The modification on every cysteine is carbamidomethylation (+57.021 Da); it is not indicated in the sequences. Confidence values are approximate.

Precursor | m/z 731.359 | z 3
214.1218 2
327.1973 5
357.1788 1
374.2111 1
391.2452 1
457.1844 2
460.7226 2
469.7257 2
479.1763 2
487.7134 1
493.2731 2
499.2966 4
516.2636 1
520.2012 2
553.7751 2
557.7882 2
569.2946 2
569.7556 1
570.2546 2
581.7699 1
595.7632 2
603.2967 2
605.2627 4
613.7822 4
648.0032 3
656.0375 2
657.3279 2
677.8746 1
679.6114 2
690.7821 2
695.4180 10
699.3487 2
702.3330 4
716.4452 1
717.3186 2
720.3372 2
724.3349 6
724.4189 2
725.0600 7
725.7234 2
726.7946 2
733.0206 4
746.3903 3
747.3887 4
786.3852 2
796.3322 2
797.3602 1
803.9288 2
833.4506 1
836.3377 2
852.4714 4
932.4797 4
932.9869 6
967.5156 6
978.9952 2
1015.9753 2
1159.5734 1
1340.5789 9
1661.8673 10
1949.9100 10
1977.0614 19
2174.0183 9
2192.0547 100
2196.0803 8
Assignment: NKSEDKNDFFN(deam)GALSLTYK
P(correct): 70%
Fragment annotation: y6 = 724.4189, y8 +GA = 852.4714, y9 +N(deam) = 967.5156, y10++ +F = 557.7882, y17 = 1949.9100, b6 = 702.3330, b11 = 1340.5789, b12-NH3++ = 690.7821

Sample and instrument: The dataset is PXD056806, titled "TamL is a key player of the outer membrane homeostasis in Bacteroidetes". Material from Flavobacterium johnsoniae was analysed. The sample: medium: CYE medium. The enzyme used for digestion was trypsin. Run on timsTOF Pro.